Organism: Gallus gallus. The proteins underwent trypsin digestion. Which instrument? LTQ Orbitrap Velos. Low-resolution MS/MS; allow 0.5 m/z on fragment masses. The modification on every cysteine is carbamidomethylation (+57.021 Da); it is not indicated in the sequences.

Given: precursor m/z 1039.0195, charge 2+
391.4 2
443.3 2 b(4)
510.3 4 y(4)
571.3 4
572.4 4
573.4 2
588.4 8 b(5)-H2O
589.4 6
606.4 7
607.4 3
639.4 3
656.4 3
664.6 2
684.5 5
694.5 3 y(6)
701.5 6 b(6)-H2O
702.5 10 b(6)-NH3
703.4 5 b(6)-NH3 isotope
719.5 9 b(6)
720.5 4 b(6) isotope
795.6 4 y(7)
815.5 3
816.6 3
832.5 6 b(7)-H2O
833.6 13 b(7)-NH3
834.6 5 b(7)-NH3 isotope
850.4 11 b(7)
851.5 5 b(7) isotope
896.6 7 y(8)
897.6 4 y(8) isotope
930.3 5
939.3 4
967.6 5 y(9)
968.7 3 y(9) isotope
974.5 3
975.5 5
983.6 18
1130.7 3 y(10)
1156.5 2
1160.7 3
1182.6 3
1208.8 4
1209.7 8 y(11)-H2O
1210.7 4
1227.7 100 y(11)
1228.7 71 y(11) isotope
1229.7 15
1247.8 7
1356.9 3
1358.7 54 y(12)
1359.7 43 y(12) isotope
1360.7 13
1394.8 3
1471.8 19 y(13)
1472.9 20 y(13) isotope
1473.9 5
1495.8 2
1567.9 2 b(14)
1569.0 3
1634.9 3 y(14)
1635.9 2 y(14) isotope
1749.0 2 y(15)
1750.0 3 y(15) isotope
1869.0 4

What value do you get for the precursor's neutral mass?
First m/z − 1.00728, then × 2: 2076.024 Da.

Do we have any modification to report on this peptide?
No modifications to list.

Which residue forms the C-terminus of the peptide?
K = lysine.

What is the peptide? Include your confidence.
* SLQNYIMPYATTAIFSEK (99%)

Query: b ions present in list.
b4, b6, b7 and b14.

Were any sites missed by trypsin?
The peptide contains none.